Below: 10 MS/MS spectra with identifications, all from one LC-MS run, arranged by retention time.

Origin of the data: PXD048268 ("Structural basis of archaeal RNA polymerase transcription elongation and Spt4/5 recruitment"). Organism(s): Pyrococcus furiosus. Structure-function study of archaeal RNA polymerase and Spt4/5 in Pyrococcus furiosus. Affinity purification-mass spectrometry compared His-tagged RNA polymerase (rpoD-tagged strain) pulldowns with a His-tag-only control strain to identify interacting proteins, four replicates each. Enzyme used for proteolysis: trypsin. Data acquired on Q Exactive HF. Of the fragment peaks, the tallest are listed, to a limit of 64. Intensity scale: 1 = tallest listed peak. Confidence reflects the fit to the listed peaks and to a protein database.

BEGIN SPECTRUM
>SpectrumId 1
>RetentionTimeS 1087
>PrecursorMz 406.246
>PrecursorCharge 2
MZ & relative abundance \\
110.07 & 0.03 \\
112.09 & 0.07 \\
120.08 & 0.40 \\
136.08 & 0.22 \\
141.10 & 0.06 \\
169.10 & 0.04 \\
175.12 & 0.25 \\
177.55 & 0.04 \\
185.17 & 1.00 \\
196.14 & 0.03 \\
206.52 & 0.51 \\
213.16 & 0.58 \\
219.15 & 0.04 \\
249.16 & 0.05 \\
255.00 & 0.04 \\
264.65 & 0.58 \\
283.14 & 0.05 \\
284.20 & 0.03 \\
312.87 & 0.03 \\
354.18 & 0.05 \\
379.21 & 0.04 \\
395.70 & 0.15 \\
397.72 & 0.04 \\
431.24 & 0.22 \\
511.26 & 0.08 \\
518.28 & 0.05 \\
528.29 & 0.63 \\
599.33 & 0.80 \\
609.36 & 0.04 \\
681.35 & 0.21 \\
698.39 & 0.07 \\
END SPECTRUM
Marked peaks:
m/z 112.09: imm R-NH3
m/z 141.10: AP-CO internal
m/z 169.10: AP internal
m/z 175.12: y1
m/z 185.17: a2
m/z 213.16: b2
m/z 264.65: y5^2
m/z 283.14: PGQ internal
m/z 284.20: b3
m/z 354.18: APGQ internal
m/z 431.24: y4
m/z 511.26: y5-NH3
m/z 528.29: y5
m/z 599.33: y6
m/z 698.39: y7
First choice: LVAPGQAR
Probability correct: 0.99
Runners-up: none
Share of listed intensity explained: 70%; Bonds covered: 5 of 7; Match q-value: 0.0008

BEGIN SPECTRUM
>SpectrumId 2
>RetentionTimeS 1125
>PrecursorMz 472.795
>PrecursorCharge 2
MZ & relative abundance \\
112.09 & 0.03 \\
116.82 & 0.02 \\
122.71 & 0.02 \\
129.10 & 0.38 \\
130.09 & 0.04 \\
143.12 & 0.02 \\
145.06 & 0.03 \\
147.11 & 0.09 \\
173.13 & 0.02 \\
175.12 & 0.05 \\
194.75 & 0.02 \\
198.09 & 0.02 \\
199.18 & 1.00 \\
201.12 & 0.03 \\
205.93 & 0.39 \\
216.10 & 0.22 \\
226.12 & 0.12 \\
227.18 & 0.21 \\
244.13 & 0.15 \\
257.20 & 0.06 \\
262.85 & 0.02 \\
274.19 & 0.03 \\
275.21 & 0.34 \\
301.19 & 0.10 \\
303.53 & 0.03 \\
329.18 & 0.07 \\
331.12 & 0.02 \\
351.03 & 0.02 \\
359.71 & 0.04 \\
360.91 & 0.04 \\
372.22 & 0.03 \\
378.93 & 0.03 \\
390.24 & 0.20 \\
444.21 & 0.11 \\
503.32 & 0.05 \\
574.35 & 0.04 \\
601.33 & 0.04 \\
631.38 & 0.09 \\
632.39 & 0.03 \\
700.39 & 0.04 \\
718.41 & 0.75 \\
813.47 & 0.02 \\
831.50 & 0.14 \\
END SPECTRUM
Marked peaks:
m/z 129.10: y1-H2O
m/z 130.09: y1-NH3
m/z 145.06: SG internal
m/z 147.11: y1
m/z 173.13: LS-CO internal
m/z 198.09: SGA-H2O internal
m/z 199.18: a2
m/z 201.12: LS internal
m/z 216.10: SGA internal
m/z 227.18: b2
m/z 244.13: DK internal
m/z 257.20: y2-H2O
m/z 275.21: y2
m/z 329.18: LSGA internal
m/z 359.71: y7^2
m/z 372.22: y3-H2O
m/z 390.24: y3
m/z 503.32: y4
m/z 574.35: y5
m/z 631.38: y6
m/z 718.41: y7
m/z 831.50: y8
First choice: LLSGAIDKK
Probability correct: 0.99
Runners-up: none
Share of listed intensity explained: 77%; Bonds covered: 8 of 8; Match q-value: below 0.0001

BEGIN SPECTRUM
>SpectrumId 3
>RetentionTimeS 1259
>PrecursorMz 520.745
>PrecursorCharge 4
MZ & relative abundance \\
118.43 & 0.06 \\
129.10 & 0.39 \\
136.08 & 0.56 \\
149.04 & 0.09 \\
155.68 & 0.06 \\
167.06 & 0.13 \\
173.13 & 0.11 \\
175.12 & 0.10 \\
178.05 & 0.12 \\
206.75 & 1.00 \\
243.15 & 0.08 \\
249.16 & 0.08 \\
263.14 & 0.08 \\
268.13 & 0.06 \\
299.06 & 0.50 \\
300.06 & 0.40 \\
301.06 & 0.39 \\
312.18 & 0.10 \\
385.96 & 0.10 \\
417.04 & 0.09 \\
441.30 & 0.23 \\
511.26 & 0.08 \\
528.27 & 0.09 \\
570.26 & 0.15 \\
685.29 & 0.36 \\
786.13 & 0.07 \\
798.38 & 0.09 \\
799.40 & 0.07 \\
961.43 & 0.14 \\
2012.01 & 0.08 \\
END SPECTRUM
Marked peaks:
m/z 136.08: imm Y
m/z 175.12: y1
m/z 243.15: b2
m/z 312.18: y2
m/z 511.26: b5-NH3
m/z 528.27: b5
m/z 570.26: y4
m/z 685.29: y5
m/z 798.38: y6
m/z 961.43: y7
First choice: KNPSTPM(+15.99)M(+15.99)TVYLDEEHR
Probability correct: 0.99
Runners-up: none
Share of listed intensity explained: 30%; Bonds covered: 8 of 16; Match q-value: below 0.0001

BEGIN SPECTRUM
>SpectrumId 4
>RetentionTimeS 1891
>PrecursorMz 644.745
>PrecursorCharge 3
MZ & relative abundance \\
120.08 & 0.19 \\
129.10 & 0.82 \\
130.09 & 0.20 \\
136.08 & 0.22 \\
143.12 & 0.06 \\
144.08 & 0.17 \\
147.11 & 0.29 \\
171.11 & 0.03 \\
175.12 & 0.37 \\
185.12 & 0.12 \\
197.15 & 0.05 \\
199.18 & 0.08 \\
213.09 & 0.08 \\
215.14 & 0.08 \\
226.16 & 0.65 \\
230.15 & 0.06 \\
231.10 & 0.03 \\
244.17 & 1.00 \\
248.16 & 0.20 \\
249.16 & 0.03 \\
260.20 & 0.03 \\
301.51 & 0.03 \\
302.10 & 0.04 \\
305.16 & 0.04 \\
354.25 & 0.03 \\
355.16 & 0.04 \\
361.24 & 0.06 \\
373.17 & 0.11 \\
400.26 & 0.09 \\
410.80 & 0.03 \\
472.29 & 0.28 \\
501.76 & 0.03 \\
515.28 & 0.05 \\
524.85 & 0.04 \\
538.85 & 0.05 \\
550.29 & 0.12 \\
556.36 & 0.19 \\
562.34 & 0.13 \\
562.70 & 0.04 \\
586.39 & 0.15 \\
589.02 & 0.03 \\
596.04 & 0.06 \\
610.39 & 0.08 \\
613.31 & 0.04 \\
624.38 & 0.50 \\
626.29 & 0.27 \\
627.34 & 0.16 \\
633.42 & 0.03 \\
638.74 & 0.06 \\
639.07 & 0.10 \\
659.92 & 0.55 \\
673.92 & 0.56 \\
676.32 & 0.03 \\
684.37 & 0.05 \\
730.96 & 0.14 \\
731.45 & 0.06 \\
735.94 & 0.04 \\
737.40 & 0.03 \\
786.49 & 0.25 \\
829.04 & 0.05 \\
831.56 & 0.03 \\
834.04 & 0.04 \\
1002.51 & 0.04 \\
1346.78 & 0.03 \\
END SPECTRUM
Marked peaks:
m/z 129.10: y1-H2O
m/z 147.11: y1
m/z 230.15: y2-H2O
m/z 248.16: y2
m/z 361.24: y3
m/z 538.85: b9^2
m/z 586.39: y5
m/z 624.38: b11^2
m/z 638.74: parent-H2O^3
m/z 639.07: parent-NH3^3
m/z 673.92: b12^2
m/z 786.49: b14^2
m/z 831.56: b7-NH3
First choice: VRRPLIIVENGVPKLTK
Probability correct: 0.90
Runners-up: none
Share of listed intensity explained: 33%; Bonds covered: 6 of 16; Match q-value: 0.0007

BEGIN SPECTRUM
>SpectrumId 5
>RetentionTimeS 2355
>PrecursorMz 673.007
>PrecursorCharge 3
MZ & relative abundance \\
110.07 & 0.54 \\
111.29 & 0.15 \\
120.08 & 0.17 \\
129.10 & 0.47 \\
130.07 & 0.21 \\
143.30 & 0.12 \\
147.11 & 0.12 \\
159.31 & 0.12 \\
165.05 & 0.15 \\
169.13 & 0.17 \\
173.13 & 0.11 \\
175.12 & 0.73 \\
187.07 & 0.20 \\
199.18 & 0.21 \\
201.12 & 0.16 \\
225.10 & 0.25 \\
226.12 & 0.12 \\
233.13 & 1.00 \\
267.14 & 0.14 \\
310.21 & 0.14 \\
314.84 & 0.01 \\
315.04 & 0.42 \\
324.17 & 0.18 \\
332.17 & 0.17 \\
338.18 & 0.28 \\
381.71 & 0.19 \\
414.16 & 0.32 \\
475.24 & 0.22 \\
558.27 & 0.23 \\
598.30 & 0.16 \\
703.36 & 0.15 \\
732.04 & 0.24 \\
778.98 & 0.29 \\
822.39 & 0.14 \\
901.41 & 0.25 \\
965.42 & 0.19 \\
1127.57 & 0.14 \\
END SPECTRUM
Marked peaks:
m/z 110.07: imm H
m/z 175.12: y1
m/z 233.13: a2
m/z 310.21: b3-CH4SO
m/z 324.17: SHV internal
m/z 338.18: y2
m/z 475.24: y3
m/z 598.30: b5
m/z 822.39: y13^2
m/z 901.41: y7-CH4SO
m/z 965.42: y7
First choice: M(+15.99)LLSHVELIDDIM(+15.99)HYR
Probability correct: 0.90
Runners-up: none
Share of listed intensity explained: 43%; Bonds covered: 6 of 15; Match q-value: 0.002

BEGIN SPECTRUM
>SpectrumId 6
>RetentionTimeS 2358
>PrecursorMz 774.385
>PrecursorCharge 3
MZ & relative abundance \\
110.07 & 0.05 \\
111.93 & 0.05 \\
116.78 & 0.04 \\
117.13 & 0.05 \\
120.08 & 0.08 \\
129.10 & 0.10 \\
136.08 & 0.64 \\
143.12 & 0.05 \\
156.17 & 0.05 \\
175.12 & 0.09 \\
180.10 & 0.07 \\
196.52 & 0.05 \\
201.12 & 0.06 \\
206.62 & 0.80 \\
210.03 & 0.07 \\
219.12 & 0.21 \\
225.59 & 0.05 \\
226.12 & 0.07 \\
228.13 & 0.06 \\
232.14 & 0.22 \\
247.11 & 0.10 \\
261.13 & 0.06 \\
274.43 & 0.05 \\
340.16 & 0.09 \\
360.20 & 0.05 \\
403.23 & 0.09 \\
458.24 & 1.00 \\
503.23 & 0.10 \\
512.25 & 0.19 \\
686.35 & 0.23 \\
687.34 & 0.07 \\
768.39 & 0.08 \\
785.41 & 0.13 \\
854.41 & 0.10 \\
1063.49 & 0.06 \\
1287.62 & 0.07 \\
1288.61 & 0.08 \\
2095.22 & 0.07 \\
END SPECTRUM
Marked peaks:
m/z 136.08: imm Y
m/z 175.12: y1
m/z 219.12: a2
m/z 226.12: PGA internal
m/z 228.13: LN internal
m/z 232.14: y2
m/z 247.11: b2
m/z 340.16: PGAN internal
m/z 360.20: b3
m/z 458.24: y4
m/z 503.23: PGANY internal
m/z 686.35: y6
m/z 687.34: b13^2
m/z 768.39: y7-NH3
m/z 785.41: y7
m/z 854.41: b8-NH3
m/z 1287.62: y12
First choice: M(+15.99)VLNGPDKYPGANYVIDPEGR
Probability correct: 0.90
Runners-up: none
Share of listed intensity explained: 60%; Bonds covered: 9 of 20; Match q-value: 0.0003

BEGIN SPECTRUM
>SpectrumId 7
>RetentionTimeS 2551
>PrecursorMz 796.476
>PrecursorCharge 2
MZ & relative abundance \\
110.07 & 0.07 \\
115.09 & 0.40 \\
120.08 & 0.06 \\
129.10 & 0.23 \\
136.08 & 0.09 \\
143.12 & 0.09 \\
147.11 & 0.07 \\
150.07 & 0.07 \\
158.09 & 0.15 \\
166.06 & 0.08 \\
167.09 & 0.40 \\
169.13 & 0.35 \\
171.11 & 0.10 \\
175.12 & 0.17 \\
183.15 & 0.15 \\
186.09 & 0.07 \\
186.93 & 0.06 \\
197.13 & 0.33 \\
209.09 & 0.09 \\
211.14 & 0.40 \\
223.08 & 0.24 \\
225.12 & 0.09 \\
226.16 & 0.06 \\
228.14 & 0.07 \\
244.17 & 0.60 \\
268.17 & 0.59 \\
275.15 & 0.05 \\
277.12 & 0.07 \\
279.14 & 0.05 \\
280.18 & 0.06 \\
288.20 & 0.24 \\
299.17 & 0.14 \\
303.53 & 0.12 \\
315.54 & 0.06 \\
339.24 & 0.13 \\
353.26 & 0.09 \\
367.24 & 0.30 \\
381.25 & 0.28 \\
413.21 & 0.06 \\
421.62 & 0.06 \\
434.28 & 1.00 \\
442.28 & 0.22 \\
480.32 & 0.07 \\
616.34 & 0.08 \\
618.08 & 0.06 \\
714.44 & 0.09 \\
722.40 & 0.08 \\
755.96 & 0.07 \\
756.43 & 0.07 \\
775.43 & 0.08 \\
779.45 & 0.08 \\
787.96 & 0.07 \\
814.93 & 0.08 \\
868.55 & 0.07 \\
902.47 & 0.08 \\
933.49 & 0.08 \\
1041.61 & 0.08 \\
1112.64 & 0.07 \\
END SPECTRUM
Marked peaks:
m/z 129.10: y1-H2O
m/z 147.11: y1
m/z 183.15: a2
m/z 211.14: b2
m/z 226.16: y2-H2O
m/z 244.17: y2
m/z 339.24: y3-H2O
m/z 353.26: a4
m/z 381.25: b4
m/z 480.32: b5
m/z 787.96: parent-NH3^2
m/z 1041.61: y10
m/z 1112.64: y11
First choice: IPVAVAGGLNLETIPK
Probability correct: 0.90
Runners-up: none
Share of listed intensity explained: 25%; Bonds covered: 6 of 15; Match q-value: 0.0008

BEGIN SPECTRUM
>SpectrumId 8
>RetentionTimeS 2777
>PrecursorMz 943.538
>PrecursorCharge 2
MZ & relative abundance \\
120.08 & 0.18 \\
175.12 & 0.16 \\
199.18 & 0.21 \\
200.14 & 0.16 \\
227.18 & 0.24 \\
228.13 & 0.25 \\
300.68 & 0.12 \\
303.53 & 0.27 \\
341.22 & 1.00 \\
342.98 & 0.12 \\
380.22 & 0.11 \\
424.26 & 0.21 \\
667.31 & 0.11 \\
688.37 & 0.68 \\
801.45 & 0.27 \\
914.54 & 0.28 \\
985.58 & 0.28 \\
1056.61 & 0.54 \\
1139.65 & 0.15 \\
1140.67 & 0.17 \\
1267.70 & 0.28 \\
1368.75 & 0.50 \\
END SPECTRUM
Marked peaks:
m/z 175.12: y1
m/z 199.18: a2
m/z 200.14: LN-CO internal
m/z 227.18: b2
m/z 228.13: LN internal
m/z 341.22: b3
m/z 688.37: y6
m/z 801.45: y7
m/z 914.54: y8
m/z 985.58: y9
m/z 1056.61: y10
m/z 1139.65: y11-CH4SO
m/z 1368.75: y13-CH4SO
First choice: ILNITQM(+15.99)AALLGQQSIR
Probability correct: 0.99
Runners-up: none
Share of listed intensity explained: 75%; Bonds covered: 8 of 16; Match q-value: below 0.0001

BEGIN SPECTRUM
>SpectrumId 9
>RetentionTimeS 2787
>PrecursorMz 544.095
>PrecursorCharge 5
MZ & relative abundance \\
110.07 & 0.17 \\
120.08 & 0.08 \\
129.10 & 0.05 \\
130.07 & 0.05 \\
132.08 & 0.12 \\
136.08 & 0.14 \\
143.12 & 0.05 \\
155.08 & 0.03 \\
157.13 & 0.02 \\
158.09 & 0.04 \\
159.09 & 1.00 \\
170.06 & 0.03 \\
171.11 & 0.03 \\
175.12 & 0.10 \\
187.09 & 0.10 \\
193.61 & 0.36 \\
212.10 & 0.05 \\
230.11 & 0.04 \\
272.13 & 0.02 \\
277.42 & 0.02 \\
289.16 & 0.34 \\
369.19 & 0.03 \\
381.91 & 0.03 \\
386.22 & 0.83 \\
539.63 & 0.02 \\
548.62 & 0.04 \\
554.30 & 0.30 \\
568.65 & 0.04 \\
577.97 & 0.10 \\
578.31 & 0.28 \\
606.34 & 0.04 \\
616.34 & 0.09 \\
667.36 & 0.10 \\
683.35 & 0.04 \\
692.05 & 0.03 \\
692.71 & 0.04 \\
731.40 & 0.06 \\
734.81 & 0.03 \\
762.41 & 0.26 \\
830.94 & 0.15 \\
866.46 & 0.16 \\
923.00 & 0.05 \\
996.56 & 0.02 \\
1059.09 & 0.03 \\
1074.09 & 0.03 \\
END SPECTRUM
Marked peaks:
m/z 110.07: imm H
m/z 155.08: PG internal
m/z 158.09: y1-NH3
m/z 159.09: imm W
m/z 175.12: y1
m/z 193.61: y4^2
m/z 212.10: PGG internal
m/z 230.11: ATG internal
m/z 272.13: y3-NH3
m/z 289.16: y3
m/z 369.19: y4-NH3
m/z 386.22: y4
m/z 554.30: b14^3
m/z 577.97: b15^3
m/z 683.35: b6
m/z 692.05: b19^3
m/z 762.41: b13^2
m/z 830.94: b14^2
m/z 866.46: b15^2
m/z 923.00: b16^2
First choice: NSIRPDVLTERIEHALATGAWPGGR
Probability correct: 0.90
Runners-up: none
Share of listed intensity explained: 73%; Bonds covered: 9 of 24; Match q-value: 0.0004

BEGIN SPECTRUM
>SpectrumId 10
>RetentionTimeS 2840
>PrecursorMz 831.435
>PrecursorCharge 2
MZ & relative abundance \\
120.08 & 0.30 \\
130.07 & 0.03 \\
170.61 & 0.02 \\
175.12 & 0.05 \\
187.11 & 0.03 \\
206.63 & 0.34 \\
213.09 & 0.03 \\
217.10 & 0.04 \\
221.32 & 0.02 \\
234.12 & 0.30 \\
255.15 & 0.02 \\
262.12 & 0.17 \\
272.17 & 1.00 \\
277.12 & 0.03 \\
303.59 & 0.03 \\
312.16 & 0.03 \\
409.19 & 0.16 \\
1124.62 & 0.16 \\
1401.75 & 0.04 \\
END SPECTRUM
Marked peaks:
m/z 120.08: imm F
m/z 175.12: y1
m/z 213.09: PD internal
m/z 234.12: a2
m/z 255.15: y2-NH3
m/z 262.12: b2
m/z 272.17: y2
m/z 277.12: FE internal
m/z 312.16: PDV internal
m/z 409.19: b3
m/z 1124.62: y10
First choice: NFFEPDVLIVTDPR
Probability correct: 0.90
Runners-up: none
Share of listed intensity explained: 80%; Bonds covered: 5 of 13; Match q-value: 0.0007